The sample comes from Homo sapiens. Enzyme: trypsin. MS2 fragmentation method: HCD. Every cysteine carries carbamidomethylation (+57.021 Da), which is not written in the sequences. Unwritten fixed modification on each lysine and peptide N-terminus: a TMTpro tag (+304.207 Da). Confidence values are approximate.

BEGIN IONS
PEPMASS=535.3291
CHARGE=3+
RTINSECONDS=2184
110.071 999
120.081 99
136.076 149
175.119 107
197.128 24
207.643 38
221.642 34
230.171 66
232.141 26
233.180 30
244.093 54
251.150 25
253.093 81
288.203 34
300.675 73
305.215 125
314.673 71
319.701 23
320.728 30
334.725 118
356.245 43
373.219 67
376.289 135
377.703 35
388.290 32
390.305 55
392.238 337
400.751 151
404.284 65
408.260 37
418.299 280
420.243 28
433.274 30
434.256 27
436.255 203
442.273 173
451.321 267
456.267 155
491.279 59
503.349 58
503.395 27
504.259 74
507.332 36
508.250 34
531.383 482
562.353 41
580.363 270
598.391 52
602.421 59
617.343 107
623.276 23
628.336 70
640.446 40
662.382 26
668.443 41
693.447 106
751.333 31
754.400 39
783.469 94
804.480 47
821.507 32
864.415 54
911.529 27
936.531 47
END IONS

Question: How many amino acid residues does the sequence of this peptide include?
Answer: A total of 8 residues.

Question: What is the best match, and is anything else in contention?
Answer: LLHDQIEK
Confidence: secure, 99%

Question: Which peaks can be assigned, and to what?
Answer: 110.071 immonium H | 244.093 internal DQ | 251.150 internal LH | 253.093 internal HD | 305.215 tag ion | 334.725 b3^2+ | 390.305 a1 | 392.238 b4^2+ | 418.299 b1 | 451.321 y1 | 456.267 b5^2+ | 531.383 b2 | 562.353 y2-H2O | 580.363 y2 | 640.446 a3 | 668.443 b3 | 693.447 y3 | 783.469 b4 | 804.480 y4-NH3 | 821.507 y4 | 911.529 b5 | 936.531 y5